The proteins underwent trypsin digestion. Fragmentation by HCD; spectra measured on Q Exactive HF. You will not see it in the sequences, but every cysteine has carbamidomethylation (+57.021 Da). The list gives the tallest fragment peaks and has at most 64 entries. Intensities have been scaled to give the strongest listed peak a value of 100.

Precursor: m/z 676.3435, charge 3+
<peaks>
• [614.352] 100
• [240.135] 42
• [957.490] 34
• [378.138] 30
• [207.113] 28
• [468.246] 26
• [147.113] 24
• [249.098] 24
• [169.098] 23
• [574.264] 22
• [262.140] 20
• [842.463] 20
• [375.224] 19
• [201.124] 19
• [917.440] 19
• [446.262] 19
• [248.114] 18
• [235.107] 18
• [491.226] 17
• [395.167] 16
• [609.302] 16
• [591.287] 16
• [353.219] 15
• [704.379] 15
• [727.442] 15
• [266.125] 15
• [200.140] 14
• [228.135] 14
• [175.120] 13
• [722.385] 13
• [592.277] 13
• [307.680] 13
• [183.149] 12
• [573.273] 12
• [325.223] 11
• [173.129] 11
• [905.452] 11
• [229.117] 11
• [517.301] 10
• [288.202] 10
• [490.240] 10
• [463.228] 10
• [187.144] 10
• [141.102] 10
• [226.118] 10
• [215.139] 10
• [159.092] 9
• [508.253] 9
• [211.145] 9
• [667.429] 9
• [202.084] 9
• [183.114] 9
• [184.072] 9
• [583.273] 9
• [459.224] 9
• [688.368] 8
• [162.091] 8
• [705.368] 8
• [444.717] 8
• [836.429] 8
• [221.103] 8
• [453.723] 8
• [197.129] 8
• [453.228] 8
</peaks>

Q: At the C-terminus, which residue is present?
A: Lysine, written K.

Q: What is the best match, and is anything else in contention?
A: QHEITLNSFDDLPAALDK - 99%

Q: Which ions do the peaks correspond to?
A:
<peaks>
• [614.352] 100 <y6>
• [240.135] 42 <internal PAA>
• [957.490] 34 <y9>
• [378.138] 30 <b3-17>
• [207.113] 28 <internal SF-28>
• [468.246] 26 <internal PAALD>
• [147.113] 24 <y1>
• [249.098] 24 <b2-17>
• [169.098] 23 <internal PA>
• [574.264] 22 <n/a>
• [262.140] 20 <y2>
• [842.463] 20 <y8>
• [375.224] 19 <y3>
• [201.124] 19 <internal DL-28>
• [917.440] 19 <n/a>
• [446.262] 19 <y4>
• [248.114] 18 <b2-18>
• [235.107] 18 <internal SF>
• [491.226] 17 <b4-17>
• [395.167] 16 <b3>
• [609.302] 16 <b5>
• [591.287] 16 <b5-18>
• [353.219] 15 <internal LPAA>
• [704.379] 15 <b6-18>
• [727.442] 15 <y7>
• [266.125] 15 <b2>
• [200.140] 14 <internal LN-28>
• [228.135] 14 <internal LN>
• [175.120] 13 <n/a>
• [722.385] 13 <b6>
• [592.277] 13 <b5-17>
• [307.680] 13 <y6^2>
• [183.149] 12 <internal LP-28>
• [573.273] 12 <n/a>
• [325.223] 11 <n/a>
• [173.129] 11 <n/a>
• [905.452] 11 <b8-18>
• [229.117] 11 <internal DL>
• [517.301] 10 <y5>
• [288.202] 10 <n/a>
• [490.240] 10 <b4-18>
• [463.228] 10 <n/a>
• [187.144] 10 <internal IT-28>
• [141.102] 10 <internal PA-28>
• [226.118] 10 <n/a>
• [215.139] 10 <internal IT>
• [159.092] 9 <n/a>
• [508.253] 9 <b4>
• [211.145] 9 <internal LP>
• [667.429] 9 <n/a>
• [202.084] 9 <internal NS>
• [183.114] 9 <n/a>
• [184.072] 9 <internal NS-18>
• [583.273] 9 <n/a>
• [459.224] 9 <n/a>
• [688.368] 8 <n/a>
• [162.091] 8 <n/a>
• [705.368] 8 <n/a>
• [444.717] 8 <n/a>
• [836.429] 8 <b7>
• [221.103] 8 <n/a>
• [453.723] 8 <b8-17^2>
• [197.129] 8 <internal IT-18>
• [453.228] 8 <b8-18^2>
</peaks>

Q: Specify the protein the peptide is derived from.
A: Microtubule-actin cross-linking factor 1 (vab-10, A0A1N7SYP3, Caenorhabditis elegans), residues 1231 to 1248; it is shared, with other genes numbering 2.